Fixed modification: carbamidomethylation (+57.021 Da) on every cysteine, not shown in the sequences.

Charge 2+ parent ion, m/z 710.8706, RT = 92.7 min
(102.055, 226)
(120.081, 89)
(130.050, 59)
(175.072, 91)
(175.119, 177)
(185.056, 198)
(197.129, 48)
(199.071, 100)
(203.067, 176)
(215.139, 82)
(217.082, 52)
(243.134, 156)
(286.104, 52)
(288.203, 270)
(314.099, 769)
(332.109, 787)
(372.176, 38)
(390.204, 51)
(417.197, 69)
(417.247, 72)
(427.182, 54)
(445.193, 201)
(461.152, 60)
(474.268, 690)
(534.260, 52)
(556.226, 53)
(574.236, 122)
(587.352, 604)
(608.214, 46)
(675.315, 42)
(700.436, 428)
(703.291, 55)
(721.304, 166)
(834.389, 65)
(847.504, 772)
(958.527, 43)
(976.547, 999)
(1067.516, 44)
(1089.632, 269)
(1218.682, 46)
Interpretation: DSEIEFILGEIR
Reliability: 0.99
Mods: none; Calculated mass: 1419.7246 Da; Precursor mass error: +1.5 ppm; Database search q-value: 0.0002; Protein match: Glycerol-3-phosphate dehydrogenase (WBGene00283808, A0A8R1V394); Protein's organism: Pristionchus pacificus; Neutral mass: 1419.727 Da; Stretches of unproven order: D1-S2
Fragment matches:
(102.055, 226) (imm E)
(120.081, 89) (imm F)
(130.050, 59) (?)
(175.072, 91) (a2)
(175.119, 177) (y1)
(185.056, 198) (b2-H2O)
(197.129, 48) (?)
(199.071, 100) (internal-SE-H2O)
(203.067, 176) (b2)
(215.139, 82) (internal-EI-CO)
(217.082, 52) (internal-SE)
(243.134, 156) (internal-EI)
(286.104, 52) (?)
(288.203, 270) (y2)
(314.099, 769) (b3-H2O)
(332.109, 787) (b3)
(372.176, 38) (internal-EIE)
(390.204, 51) (internal-IEF)
(417.197, 69) (a4)
(417.247, 72) (y3)
(427.182, 54) (b4-H2O)
(445.193, 201) (b4)
(461.152, 60) (?)
(474.268, 690) (y4)
(534.260, 52) (?)
(556.226, 53) (b5-H2O)
(574.236, 122) (b5)
(587.352, 604) (y5)
(608.214, 46) (?)
(675.315, 42) (?)
(700.436, 428) (y6)
(703.291, 55) (b6-H2O)
(721.304, 166) (b6)
(834.389, 65) (b7)
(847.504, 772) (y7)
(958.527, 43) (?)
(976.547, 999) (y8)
(1067.516, 44) (?)
(1089.632, 269) (y9)
(1218.682, 46) (y10)

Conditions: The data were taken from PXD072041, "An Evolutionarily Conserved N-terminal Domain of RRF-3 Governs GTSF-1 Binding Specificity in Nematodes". Species listed for the study: Caenorhabditis briggsae and Pristionchus pacificus. The peptides come from proteins digested with trypsin. MS2 spectra: HCD, acquired on Q Exactive Plus.